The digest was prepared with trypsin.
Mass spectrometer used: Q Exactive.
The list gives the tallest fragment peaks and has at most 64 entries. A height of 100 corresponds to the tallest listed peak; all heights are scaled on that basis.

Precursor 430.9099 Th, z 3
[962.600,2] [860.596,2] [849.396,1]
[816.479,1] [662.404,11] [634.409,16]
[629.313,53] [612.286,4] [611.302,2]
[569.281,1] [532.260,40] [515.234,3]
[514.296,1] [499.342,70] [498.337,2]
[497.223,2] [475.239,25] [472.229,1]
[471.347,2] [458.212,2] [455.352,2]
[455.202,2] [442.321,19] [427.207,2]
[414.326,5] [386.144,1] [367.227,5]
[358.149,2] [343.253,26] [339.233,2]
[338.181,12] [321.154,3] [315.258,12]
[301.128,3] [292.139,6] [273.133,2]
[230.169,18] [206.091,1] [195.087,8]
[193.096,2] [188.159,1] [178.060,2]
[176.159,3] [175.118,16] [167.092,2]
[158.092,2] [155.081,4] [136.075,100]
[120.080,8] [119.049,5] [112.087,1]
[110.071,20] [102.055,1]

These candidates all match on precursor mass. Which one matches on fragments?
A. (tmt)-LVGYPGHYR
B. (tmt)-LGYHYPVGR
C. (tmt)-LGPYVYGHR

A, i.e. (tmt)-LVGYPGHYR. b and y ions matched in the spectrum: 11 for A, 2 for B and 3 for C.

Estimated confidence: 99%
What each peak is: 136.075 imm Y | 499.342 b3 | 629.313 y5 | 532.260 y4 | 343.253 b1 | 475.239 y3 | 110.071 imm H | 442.321 b2 | 230.169 whole tag | 175.118 y1 | 634.409 a4 | 338.181 y2 | 315.258 a1 | 662.404 b4 | 195.087 int(GH) | 292.139 int(PGH) | 414.326 a2 | 612.286 y5-NH3 | 155.081 int(PG) | 321.154 y2-NH3 | 515.234 y4-NH3 | 301.128 int(HY) | 458.212 y3-NH3 | 358.149 int(GHY) | 455.202 int(YPGH) | 471.347 a3 | 158.092 y1-NH3 | 273.133 int(HY-CO) | 167.092 int(GH-CO) | 112.087 imm R-NH3 | 816.479 b6 | 849.396 y7